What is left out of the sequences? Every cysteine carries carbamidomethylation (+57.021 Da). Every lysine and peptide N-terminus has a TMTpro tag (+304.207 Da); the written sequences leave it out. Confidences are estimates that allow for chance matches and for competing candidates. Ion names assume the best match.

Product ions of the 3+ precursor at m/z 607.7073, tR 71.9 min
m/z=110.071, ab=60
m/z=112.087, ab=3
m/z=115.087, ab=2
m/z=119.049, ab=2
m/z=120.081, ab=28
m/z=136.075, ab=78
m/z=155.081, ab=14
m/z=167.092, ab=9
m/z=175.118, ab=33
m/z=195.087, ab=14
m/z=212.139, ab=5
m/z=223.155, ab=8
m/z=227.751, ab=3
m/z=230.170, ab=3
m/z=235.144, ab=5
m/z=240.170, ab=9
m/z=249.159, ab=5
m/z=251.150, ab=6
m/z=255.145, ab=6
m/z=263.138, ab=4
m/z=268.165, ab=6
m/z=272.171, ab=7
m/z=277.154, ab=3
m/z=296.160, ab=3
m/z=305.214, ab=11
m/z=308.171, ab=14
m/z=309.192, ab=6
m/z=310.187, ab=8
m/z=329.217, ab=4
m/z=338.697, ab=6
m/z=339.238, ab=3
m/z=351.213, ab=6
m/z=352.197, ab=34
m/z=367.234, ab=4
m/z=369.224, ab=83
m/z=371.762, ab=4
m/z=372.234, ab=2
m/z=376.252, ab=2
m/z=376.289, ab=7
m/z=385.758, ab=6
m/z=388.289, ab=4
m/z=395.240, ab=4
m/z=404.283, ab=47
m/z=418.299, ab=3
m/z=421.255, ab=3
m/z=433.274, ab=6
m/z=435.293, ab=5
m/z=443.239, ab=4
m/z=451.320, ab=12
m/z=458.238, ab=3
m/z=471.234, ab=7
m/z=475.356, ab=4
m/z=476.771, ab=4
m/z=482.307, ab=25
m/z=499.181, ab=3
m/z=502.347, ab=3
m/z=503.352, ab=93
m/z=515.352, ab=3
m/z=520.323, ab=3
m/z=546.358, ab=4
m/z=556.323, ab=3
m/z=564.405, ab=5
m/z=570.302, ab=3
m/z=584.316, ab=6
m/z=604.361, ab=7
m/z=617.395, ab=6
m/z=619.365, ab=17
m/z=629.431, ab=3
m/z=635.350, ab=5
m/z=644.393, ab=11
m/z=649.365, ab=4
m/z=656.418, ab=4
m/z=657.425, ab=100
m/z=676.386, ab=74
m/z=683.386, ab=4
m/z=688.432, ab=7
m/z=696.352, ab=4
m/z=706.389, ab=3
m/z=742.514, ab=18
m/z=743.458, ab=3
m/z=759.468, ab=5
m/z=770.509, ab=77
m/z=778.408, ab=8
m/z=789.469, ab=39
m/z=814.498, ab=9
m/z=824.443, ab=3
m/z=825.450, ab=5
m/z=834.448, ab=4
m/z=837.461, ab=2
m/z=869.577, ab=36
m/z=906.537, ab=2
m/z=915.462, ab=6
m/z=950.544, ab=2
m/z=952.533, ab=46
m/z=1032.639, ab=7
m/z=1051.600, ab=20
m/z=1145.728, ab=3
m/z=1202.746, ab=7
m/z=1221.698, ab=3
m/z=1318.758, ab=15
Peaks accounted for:
110.071: imm. H
112.087: imm. R-NH3
136.075: imm. Y
155.081: internal PG
167.092: internal GH-CO
175.118: y1
195.087: internal GH
223.155: internal HI-CO
235.144: internal VY-CO
249.159: internal YL-CO
251.150: internal HI
255.145: y2-NH3
263.138: internal VY
268.165: internal PGI
272.171: y2
277.154: internal YL
305.214: intact tag
308.171: internal LGH
310.187: y5++
338.697: y6++
351.213: y3-H2O
352.197: y3-NH3
367.234: internal VPGI
369.224: y3
376.289: a1
395.240: y7++
404.283: b1
421.255: internal LGHI
471.234: internal YLGH
475.356: a2
476.771: y8++
482.307: y4
503.352: b2
619.365: y5
629.431: a4
657.425: b4
676.386: y6
742.514: a5
770.509: b5
789.469: y7
869.577: b6
952.533: y8
1032.639: b7
1051.600: y9
1145.728: b8
1202.746: b9
1221.698: y11
1318.758: y12
Peptide candidates:
1. VVPGIVYLGHIPPR 99%
Theoretical neutral mass: 1820.0997 Da
Mass error: +0.2 ppm
Explained intensity: 81%
Cleavages seen: 13 of 13
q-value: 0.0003
Source protein: Activator of basal transcription 1 (ABT1, Q9ULW3)
Residues: 43-56
Species: Homo sapiens
Neutral mass: 1820.100 Da
Stretches of unproven order: none

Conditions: The sample derives from Homo sapiens. Sample details: material: cells. Proteolytic enzyme: trypsin. Fragmentation mode: HCD.